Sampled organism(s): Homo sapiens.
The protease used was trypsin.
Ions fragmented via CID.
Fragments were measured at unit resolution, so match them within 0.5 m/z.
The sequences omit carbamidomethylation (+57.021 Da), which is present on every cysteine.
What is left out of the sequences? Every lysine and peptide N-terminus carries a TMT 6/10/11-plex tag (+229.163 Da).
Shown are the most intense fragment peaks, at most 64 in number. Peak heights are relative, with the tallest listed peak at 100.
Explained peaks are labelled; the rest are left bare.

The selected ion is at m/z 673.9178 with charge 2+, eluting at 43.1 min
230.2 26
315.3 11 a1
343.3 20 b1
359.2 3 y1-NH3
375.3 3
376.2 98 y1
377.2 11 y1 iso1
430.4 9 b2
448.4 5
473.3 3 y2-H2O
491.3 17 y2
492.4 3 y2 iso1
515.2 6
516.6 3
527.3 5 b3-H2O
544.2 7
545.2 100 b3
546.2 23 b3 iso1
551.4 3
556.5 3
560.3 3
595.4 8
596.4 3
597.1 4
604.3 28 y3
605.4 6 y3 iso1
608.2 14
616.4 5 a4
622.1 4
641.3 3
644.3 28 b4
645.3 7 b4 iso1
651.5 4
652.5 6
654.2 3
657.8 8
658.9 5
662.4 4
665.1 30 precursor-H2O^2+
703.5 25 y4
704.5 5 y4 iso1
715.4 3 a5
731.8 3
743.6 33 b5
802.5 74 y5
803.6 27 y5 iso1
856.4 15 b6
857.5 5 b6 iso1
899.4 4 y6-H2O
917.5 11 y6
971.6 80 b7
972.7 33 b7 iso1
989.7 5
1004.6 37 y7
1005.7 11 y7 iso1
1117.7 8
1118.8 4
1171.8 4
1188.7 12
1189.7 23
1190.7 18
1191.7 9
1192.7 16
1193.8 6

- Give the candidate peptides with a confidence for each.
  ISDVVLDK, 0.99

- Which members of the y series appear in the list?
  y1, y2, y3, y4, y5, y6 and y7.

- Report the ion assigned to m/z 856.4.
  m/z 856.4 corresponds to b6, i.e. the first 6 residues (ISDVVL), charge 1+.